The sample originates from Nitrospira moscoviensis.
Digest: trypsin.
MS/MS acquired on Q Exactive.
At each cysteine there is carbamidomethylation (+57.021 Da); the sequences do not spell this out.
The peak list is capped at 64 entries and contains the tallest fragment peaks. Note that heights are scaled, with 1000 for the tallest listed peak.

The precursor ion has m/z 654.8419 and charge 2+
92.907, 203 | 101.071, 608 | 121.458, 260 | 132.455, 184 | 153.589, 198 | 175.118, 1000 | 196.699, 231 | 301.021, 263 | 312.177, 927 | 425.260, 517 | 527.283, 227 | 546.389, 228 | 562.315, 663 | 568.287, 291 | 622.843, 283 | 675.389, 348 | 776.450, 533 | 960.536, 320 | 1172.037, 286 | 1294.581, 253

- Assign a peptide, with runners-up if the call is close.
  VGQTM[+15.9949]TLHIHR, almost certain

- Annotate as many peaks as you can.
  175.118 = y1; 312.177 = y2; 562.315 = y4; 101.071 = imm Q; 776.450 = y6; 425.260 = y3; 960.536 = y8-CH4SO; 568.287 = y9-NH3++; 622.843 = precursor-CH4SO++